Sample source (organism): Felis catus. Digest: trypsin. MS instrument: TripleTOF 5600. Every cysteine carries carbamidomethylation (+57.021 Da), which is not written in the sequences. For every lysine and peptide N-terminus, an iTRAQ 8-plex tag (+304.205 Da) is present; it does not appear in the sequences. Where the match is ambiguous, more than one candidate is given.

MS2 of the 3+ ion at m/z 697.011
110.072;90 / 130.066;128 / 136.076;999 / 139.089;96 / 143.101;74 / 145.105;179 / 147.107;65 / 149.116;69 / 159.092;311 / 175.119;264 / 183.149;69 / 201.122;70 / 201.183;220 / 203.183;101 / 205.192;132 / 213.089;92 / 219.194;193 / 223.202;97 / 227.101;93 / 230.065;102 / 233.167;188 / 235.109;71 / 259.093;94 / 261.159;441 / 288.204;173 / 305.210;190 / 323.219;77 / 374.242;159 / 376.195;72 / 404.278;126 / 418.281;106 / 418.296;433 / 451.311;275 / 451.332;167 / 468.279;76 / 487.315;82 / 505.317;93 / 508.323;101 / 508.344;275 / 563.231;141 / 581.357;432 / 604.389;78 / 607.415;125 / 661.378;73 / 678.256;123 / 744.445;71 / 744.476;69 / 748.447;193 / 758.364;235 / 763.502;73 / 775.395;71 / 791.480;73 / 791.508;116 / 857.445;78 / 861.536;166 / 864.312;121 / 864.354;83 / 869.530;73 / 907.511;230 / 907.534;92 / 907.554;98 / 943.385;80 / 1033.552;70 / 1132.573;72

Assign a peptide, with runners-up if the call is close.
IYPILGTYWDNCNR
P(correct): 0.90

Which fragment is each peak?
136.076 immonium Y | 159.092 immonium W | 175.119 y1 | 305.210 tag ion | 418.296 b1 | 563.231 y4 | 581.357 b2 | 678.256 y5 | 763.502 a4 | 791.508 b4 | 864.354 y6